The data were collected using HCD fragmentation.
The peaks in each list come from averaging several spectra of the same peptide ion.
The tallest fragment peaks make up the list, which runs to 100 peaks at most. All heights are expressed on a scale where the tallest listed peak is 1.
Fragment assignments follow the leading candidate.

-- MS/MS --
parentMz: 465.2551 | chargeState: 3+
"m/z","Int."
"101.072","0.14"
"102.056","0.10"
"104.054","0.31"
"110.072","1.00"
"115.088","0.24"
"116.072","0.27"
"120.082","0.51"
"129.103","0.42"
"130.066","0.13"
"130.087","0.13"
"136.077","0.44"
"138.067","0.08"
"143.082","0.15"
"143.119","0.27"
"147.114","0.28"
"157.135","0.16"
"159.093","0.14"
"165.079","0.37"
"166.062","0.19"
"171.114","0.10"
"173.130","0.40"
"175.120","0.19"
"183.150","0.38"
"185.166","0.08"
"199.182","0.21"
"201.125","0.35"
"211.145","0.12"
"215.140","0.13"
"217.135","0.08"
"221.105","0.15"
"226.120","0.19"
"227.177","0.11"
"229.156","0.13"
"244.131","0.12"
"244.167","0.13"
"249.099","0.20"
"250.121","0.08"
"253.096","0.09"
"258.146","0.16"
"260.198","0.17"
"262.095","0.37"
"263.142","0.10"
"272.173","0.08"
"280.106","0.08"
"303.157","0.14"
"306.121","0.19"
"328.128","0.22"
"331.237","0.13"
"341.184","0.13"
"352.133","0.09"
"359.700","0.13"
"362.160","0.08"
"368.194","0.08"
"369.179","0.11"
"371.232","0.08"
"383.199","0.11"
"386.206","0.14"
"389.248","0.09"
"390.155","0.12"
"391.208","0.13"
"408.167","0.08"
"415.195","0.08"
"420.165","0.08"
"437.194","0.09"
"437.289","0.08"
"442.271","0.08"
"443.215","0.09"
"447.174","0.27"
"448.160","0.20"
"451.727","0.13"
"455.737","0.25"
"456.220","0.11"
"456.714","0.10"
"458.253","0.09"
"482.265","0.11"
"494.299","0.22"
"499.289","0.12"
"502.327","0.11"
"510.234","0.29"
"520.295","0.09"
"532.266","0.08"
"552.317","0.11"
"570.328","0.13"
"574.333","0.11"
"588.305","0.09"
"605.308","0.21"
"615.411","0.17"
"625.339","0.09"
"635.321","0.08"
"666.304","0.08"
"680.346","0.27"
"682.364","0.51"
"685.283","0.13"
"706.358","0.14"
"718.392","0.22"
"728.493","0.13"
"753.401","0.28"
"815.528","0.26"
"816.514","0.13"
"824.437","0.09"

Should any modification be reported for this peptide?
No, nothing to report.

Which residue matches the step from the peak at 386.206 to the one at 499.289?
Observed 113.083, residue mass 113.084, matched to leucine or isoleucine (L/I).

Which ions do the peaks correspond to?
mz,ion
101.072,a1
104.054,M immonium
129.103,y1-H2O
130.087,y1-NH3
136.077,Y immonium
147.114,y1
258.146,internal SGI
260.198,y2
331.237,y3
352.133,internal GMY
368.194,b4-H2O
369.179,b4-NH3
371.232,internal SGIL
386.206,b4
482.265,b5-NH3
494.299,y4
499.289,b5
552.317,b6-H2O
570.328,b6
625.339,y5
682.364,y6
753.401,y7
824.437,y8

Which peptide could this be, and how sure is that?
QSGILAAAGMYALK
Confidence: 99%
Not ruled out: none in contention

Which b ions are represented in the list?
b4, b5 and b6.

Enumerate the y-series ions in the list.
y1, y2, y3, y4, y5, y6, y7 and y8.

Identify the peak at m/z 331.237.
The annotation at m/z 331.237 is y3, which stands for the last 3 residues (ALK), charge 1+.